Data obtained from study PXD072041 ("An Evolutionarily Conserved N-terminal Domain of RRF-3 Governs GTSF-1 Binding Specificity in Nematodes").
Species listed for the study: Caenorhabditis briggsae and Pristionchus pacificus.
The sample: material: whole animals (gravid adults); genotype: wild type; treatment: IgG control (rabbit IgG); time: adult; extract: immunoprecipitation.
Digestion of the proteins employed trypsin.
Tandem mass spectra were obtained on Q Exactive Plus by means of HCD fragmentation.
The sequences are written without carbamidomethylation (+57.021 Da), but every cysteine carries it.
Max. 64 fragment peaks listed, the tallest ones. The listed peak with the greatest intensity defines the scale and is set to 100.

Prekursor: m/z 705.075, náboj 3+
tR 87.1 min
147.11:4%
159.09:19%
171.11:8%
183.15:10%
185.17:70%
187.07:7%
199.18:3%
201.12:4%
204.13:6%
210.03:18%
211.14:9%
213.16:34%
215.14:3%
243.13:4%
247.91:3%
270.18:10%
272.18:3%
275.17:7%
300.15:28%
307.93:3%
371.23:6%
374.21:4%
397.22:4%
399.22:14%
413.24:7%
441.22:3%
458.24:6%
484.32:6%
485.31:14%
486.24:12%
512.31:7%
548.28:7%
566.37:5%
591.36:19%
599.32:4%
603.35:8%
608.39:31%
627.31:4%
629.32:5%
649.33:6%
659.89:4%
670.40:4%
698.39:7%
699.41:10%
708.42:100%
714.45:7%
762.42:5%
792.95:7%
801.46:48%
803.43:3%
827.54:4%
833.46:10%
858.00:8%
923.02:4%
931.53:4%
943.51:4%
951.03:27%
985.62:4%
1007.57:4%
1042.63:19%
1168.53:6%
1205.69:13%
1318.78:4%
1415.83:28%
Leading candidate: VLGELWPLYGGTLTKPIAGK - 99%
Modified residues: none
Chemical formula: C101H161N23O26
Matched intensity: 77%
Backbone bonds with an ion: 15 of 19
Source protein: Acetyl-CoA deacylase (WBGene00114723, A0A2A6B447)
Location: 962-981
Organism: Pristionchus pacificus
Order not fixed by the main ion series: G10-T12, T14-K15, P16-I17
Ions assigned:
147.11:4% = y1
159.09:19% = imm W
171.11:8% = int LG
183.15:10% = int PL-28
185.17:70% = a2
187.07:7% = int GE
199.18:3% = unassigned
201.12:4% = unassigned
204.13:6% = y2
210.03:18% = unassigned
211.14:9% = int PL
213.16:34% = b2
215.14:3% = int TL
243.13:4% = int EL
247.91:3% = unassigned
270.18:10% = b3
272.18:3% = unassigned
275.17:7% = y3
300.15:28% = int LGE
307.93:3% = unassigned
371.23:6% = y4-17
374.21:4% = int PLY
397.22:4% = int LWP
399.22:14% = b4
413.24:7% = int LGEL
441.22:3% = unassigned
458.24:6% = unassigned
484.32:6% = a5
485.31:14% = y5
486.24:12% = int GELW
512.31:7% = b5
548.28:7% = unassigned
566.37:5% = unassigned
591.36:19% = unassigned
599.32:4% = unassigned
603.35:8% = y12(2+)
608.39:31% = unassigned
627.31:4% = unassigned
629.32:5% = unassigned
649.33:6% = unassigned
659.89:4% = y13(2+)
670.40:4% = a6
698.39:7% = b6
699.41:10% = unassigned
708.42:100% = y14(2+)
714.45:7% = y7
762.42:5% = unassigned
792.95:7% = y15-17(2+)
801.46:48% = y15(2+)
803.43:3% = unassigned
827.54:4% = y8
833.46:10% = unassigned
858.00:8% = y16(2+)
923.02:4% = unassigned
931.53:4% = unassigned
943.51:4% = unassigned
951.03:27% = y18(2+)
985.62:4% = unassigned
1007.57:4% = y19(2+)
1042.63:19% = y11
1168.53:6% = unassigned
1205.69:13% = y12
1318.78:4% = y13
1415.83:28% = y14